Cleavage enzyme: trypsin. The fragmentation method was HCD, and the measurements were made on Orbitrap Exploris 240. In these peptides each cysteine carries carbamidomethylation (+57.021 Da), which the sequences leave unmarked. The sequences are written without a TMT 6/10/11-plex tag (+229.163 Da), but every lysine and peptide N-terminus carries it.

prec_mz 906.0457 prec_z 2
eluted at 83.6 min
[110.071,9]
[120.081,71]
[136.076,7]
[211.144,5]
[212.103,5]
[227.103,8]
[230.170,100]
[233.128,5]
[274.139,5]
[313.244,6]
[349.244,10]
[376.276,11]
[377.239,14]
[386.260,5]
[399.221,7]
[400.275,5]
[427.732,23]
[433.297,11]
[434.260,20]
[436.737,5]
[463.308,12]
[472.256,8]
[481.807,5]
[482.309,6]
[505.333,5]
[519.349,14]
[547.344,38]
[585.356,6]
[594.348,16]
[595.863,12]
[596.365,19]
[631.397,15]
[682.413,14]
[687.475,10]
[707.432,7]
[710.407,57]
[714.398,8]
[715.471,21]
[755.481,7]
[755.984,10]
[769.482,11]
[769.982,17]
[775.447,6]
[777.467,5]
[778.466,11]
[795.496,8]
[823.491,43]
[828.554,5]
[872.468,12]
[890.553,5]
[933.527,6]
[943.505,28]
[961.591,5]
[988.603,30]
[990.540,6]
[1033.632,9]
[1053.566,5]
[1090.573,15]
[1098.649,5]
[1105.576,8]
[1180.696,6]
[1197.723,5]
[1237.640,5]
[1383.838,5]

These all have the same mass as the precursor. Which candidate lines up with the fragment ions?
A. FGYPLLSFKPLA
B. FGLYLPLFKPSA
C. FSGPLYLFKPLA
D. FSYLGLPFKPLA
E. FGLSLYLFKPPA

B

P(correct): 0.99
Labelled peaks: 274.14 y3 +PSA, 631.40 y4 +K, 778.47 y5 +F, 988.60 y7 +PL, 377.24 b1 +F, 434.26 b2 +G, 547.34 b3 +L, 710.41 b4 +Y, 823.49 b5 +L, 1033.63 b7 +PL, 1180.70 b8 +F, 769.48 b9(2+) +K, 349.24 a1, 519.35 a3, 682.41 a4, 795.50 a5, 211.14 int. LP, 505.33 int. FK, 715.47 int. PLFK, 120.08 imm. F, 136.08 imm. Y, 230.17 intact tag, 769.98 b9(2+) M+1